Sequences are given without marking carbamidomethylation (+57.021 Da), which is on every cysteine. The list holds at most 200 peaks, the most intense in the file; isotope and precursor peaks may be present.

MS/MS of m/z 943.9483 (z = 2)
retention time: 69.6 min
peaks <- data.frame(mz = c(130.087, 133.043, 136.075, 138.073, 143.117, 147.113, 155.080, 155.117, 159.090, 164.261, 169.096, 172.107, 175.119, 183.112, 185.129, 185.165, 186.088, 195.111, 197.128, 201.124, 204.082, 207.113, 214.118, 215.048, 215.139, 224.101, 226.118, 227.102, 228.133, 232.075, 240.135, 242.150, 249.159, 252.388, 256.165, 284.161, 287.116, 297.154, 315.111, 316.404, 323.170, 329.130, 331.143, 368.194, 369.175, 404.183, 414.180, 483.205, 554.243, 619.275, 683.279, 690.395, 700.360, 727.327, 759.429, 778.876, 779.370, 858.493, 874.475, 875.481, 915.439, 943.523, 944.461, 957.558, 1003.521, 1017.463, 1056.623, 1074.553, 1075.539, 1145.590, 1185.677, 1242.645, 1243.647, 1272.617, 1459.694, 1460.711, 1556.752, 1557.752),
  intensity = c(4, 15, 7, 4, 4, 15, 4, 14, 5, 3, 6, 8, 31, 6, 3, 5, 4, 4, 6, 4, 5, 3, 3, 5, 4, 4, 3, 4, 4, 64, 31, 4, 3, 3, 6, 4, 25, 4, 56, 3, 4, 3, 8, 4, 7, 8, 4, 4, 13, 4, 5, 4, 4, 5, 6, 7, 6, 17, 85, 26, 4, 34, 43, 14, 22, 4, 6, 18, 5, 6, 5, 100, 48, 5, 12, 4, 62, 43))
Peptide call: ACVPGCPAAEPSPASFLR (very high)
PTMs: only the fixed ones
Elemental formula: C81H127N23O25S2
Calculated mass: 1885.8815 Da
Bonds covered: 10 of 17
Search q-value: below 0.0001
Organism: Homo sapiens
Measured neutral mass: 1885.882 Da
Marked peaks: 133.043 immonium C(cam), 155.080 internal-PG, 169.096 internal-PA, 175.119 y1, 197.128 internal-VP, 204.082 a2, 227.102 internal-EP, 232.075 b2, 240.135 internal-PAA, 315.111 internal-PGC, 329.130 internal-CPA, 331.143 b3, 369.175 internal-PAAE, 414.180 internal-CVPG, 690.395 y6, 778.876 y15++, 874.475 y8, 875.481 y8 iso1, 1003.521 y9, 1074.553 y10, 1145.590 y11, 1242.645 y12, 1243.647 y12 iso1, 1459.694 y14, 1556.752 y15, 1557.752 y15 iso1
Probably co-isolated: M[Oxidation]QINAEEVVVGDLVEVK, charge 2, m/z 944.49; its peaks: 147.113 y1, 759.429 y7, 858.493 y8, 957.558 y9, 1056.623 y10, 1185.677 y11

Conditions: The sample material stems from Homo sapiens. Sample conditions: strain: RT-112; material: cultured cells; genotype: HDAC5 overexpression (lentiviral); health: urothelial carcinoma; medium: DMEM GlutaMAX with 10% fetal calf serum. Protein cleavage by trypsin. Instrument: Q Exactive; fragmentation: HCD.